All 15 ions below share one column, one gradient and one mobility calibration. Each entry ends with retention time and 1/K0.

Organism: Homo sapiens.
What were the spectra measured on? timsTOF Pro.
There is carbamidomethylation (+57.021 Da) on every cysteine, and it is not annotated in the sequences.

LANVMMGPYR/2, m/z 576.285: 49.3 min, 1/K0 0.873
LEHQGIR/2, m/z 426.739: 1.6 min, 1/K0 0.789
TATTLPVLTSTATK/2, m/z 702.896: 52.2 min, 1/K0 0.970
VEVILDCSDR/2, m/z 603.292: 43.1 min, 1/K0 0.917
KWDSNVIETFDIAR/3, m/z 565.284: 70.0 min, 1/K0 0.831
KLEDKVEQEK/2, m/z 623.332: 14.4 min, 1/K0 0.930
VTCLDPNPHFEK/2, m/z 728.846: 36.9 min, 1/K0 0.987
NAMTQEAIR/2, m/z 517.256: 26.4 min, 1/K0 0.799
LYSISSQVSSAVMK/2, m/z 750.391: 58.5 min, 1/K0 1.033
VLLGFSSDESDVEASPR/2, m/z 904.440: 61.5 min, 1/K0 1.102
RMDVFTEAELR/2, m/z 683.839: 50.9 min, 1/K0 0.974
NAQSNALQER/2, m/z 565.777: 16.8 min, 1/K0 0.886
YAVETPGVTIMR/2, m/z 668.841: 56.6 min, 1/K0 0.948
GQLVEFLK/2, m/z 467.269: 57.3 min, 1/K0 0.827
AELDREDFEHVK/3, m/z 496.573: 32.7 min, 1/K0 0.768